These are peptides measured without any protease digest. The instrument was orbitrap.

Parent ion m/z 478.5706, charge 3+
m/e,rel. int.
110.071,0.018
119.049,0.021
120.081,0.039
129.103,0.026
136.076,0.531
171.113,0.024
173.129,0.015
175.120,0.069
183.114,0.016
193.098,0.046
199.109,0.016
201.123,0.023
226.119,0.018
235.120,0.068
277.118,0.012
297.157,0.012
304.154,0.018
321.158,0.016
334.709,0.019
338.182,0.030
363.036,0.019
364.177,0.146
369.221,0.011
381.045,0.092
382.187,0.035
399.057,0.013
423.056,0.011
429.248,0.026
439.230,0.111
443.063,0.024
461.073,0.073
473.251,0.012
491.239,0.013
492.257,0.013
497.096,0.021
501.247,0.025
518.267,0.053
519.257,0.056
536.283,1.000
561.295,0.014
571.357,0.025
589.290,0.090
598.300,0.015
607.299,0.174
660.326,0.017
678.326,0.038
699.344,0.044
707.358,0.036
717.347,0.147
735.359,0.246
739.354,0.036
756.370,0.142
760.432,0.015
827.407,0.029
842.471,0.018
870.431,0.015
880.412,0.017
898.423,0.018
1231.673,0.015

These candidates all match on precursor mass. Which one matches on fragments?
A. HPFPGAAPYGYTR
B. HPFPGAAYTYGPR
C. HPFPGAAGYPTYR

Best fit: C

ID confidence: 0.99
Assigned peaks: 536.28: y4, 136.08: immonium Y, 735.36: b8, 607.30: b6, 717.35: b8-H2O, 364.18: b3-H2O, 756.37: y6, 439.23: y3, 589.29: b6-H2O, 175.12: y1, 235.12: b2, 519.26: y4-NH3, 518.27: y4-H2O, 699.34: y5, 120.08: immonium F, 382.19: b3, 338.18: y2, 827.41: y7, 171.11: int PT-CO, 898.42: b9, 304.15: b6^2+, 110.07: immonium H, 226.12: int PGA, 880.41: b9-H2O, 660.33: b7-H2O, 199.11: int PT, 321.16: y2-NH3, 870.43: a9, 297.16: int PGAA